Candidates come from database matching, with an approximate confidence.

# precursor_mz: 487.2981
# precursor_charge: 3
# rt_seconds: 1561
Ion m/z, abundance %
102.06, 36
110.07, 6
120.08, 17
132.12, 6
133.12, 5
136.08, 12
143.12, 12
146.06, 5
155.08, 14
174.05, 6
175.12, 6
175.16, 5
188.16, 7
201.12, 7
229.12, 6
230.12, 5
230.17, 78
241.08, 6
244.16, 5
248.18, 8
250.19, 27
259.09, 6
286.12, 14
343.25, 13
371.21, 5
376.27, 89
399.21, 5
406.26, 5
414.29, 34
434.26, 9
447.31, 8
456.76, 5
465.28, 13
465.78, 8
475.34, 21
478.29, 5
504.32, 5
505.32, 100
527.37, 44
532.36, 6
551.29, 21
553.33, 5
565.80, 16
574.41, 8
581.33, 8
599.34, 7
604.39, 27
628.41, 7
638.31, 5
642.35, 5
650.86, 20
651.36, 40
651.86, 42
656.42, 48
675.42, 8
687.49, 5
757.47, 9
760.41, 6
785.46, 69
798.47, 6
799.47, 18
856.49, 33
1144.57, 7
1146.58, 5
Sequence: [TMT6plex]-LALEEAVEK[TMT6plex]
How sure: confident
Monoisotopic mass: 1458.8699 Da; Share of listed intensity explained: 55%; Cleavages seen: 8 of 8; Neutral mass: 1458.872 Da
Annotation:
immonium E 102.06
int(VE-CO) 201.12
int(VE) 229.12
cleaved tag 230.17
int(EE-H2O) 241.08
y2-H2O^2 244.16
int(EE) 259.09
b1 343.25
y1 376.27
b2 414.29
y2 505.32
b3 527.37
y3 604.39
b4 656.42
y4 675.42
b5 785.46
b6 856.49

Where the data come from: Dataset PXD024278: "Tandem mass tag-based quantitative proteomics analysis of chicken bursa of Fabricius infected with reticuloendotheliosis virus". The sample originates from Gallus gallus. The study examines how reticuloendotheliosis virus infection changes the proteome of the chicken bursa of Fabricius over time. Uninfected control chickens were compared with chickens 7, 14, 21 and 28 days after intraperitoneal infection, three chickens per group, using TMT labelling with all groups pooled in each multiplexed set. The proteins had been digested by trypsin. The fragmentation method was HCD, and the measurements were made on Q Exactive Plus.